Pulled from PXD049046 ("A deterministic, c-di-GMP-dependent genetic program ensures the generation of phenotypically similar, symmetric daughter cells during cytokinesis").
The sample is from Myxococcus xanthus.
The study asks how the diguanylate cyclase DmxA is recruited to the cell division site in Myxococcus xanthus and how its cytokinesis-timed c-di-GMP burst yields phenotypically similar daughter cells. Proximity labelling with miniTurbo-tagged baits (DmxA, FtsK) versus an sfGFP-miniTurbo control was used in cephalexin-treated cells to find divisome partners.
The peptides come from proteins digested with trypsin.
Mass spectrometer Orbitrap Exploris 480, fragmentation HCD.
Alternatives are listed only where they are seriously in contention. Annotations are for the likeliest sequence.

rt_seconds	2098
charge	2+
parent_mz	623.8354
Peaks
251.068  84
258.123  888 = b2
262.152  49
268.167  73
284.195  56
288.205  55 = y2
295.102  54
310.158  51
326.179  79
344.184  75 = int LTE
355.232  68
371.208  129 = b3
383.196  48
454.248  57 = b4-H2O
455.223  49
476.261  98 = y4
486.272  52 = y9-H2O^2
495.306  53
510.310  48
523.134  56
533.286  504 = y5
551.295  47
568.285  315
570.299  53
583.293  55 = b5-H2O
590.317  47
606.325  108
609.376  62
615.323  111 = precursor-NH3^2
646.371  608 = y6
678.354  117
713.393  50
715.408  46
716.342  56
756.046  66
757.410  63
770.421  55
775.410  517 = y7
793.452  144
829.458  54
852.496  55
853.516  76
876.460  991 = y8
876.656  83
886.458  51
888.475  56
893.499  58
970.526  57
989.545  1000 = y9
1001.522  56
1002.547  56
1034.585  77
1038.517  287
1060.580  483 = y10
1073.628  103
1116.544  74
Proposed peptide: WALTELGGMLR
Confidence: confident
Not ruled out: -
Molecular formula: C56H91N15O15S
Theoretical neutral mass: 1245.6540 Da
Error: +1.8 ppm
Intensity explained: 64%
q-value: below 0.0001